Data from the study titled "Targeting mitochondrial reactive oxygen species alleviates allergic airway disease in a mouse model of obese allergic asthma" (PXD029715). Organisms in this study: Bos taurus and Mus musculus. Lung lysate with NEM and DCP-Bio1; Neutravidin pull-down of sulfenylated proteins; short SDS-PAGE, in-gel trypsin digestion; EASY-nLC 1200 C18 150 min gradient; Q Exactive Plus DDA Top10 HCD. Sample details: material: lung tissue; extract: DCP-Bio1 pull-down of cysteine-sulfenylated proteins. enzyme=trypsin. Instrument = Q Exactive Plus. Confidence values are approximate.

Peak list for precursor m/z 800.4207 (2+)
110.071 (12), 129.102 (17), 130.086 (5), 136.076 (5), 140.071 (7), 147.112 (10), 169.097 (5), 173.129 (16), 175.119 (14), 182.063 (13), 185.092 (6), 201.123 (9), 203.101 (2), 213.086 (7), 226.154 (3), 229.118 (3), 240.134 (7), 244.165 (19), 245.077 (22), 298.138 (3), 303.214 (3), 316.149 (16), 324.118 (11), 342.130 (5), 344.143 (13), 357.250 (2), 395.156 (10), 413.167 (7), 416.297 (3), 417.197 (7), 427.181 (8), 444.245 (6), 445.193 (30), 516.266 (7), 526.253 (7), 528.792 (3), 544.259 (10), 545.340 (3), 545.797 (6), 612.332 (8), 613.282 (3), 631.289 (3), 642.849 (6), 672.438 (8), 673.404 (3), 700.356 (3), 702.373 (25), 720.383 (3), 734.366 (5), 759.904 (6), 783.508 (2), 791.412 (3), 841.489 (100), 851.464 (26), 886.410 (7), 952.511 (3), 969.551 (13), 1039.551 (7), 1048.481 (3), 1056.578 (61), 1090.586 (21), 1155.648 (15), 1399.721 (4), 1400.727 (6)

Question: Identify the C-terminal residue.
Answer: R, arginine.

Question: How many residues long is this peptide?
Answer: Residues: 14.

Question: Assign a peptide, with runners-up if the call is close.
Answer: SLDEVSQPAQELKR (prob. 0.99)

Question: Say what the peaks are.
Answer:
841.489  y7
1056.578  y9
445.193  b4
245.077  int. DE
316.149  b3
173.129  a2
1155.648  y10
175.119  y1
344.143  int. DEV
969.551  y8
544.259  b5
201.123  b2
427.181  b4-H2O
417.197  a4
516.266  a5
1039.551  y9-NH3
526.253  b5-H2O
642.849  y11^2+
1400.727  y12 iso1
169.097  int. PA
1399.721  y12
613.282  b6-H2O
673.404  y5
229.118  int. LD
303.214  y2
416.297  y3
528.792  y9^2+
700.356  y12^2+
298.138  b3-H2O
631.289  b6
545.340  y4
791.412  precursor-H2O^2+

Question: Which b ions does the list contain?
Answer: b2, b3, b4, b5 and b6.

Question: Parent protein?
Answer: Collagen alpha-3(VI) chain (Col6a3, E9PWQ3, Mus musculus), residues 560 to 573.

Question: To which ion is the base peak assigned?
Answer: m/z 841.489 represents y7, namely the last 7 residues (PAQELKR), charge 1+.

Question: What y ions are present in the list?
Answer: y1, y2, y3, y4, y5, y7, y8, y9, y10, y11 and y12.